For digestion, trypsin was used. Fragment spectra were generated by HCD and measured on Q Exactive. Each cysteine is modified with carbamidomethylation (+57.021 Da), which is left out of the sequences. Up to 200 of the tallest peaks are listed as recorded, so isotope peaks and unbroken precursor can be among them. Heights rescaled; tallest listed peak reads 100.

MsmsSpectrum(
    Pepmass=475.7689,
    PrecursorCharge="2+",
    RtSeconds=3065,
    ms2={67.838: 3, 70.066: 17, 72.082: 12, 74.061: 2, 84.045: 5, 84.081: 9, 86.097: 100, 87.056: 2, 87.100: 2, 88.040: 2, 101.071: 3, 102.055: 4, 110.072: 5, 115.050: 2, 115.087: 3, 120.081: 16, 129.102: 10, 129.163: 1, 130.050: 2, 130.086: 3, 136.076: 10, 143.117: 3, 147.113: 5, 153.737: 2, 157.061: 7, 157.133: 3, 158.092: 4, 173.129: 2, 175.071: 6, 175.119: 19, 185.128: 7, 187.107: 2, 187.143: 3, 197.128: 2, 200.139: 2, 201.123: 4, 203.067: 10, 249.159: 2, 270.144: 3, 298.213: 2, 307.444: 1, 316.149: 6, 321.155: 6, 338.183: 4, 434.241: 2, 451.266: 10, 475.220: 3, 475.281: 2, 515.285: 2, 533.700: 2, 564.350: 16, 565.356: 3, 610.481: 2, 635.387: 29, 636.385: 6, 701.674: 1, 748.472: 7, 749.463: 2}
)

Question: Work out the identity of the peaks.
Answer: 175.119 -> y1, 338.183 -> y2, 451.266 -> y3, 564.350 -> y4, 635.387 -> y5, 748.472 -> y6, 203.067 -> b2, 316.149 -> b3, 158.092 -> y1-NH3, 321.155 -> y2-NH3, 434.241 -> y3-NH3, 175.071 -> a2, 157.133 -> internal IA-CO, 185.128 -> internal IA, 298.213 -> internal IAI, 86.097 -> imm L/I, 88.040 -> imm D, 136.076 -> imm Y, 87.100 -> imm L/I 13C, 565.356 -> y4 13C, 636.385 -> y5 13C

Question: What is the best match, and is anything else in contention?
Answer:
1. SDIAILYR 99%

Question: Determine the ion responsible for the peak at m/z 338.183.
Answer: m/z 338.183 = y2; the last 2 residues (YR), charge 1+.

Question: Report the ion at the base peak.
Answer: m/z 86.097: imm L/I, the immonium ion of leucine or isoleucine.